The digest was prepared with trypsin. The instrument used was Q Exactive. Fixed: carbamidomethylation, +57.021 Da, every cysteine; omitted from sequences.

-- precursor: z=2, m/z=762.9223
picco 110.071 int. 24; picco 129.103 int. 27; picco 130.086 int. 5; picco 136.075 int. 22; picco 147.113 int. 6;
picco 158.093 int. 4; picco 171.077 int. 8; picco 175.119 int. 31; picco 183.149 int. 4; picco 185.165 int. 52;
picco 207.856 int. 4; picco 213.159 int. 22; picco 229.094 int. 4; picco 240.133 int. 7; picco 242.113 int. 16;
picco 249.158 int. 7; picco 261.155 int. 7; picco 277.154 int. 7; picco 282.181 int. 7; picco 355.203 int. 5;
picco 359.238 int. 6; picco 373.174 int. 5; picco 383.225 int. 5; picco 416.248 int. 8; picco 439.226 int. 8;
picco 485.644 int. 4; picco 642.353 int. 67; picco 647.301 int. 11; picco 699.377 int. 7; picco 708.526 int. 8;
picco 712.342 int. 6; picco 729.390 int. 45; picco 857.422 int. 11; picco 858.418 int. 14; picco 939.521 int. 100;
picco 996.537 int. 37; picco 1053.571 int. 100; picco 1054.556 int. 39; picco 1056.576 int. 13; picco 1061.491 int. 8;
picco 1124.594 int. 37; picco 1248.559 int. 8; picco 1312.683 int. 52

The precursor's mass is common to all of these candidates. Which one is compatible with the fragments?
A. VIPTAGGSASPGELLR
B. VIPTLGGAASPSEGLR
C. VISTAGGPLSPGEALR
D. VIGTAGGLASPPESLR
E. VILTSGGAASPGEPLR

Answer: C
b and y ions matched to peaks: 3 for A, 3 for B, 10 for C, 3 for D and 3 for E.

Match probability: 99%
Peak assignments: 1053.571 = y11; 939.521 = y9; 642.353 = y6; 1312.683 = y14; 185.165 = a2; 729.390 = y7; 996.537 = y10; 1124.594 = y12; 175.119 = y1; 213.159 = b2; 242.113 = internal SPG; 282.181 = b3-H2O; 359.238 = y3; 383.225 = b4-H2O; 158.093 = y1-NH3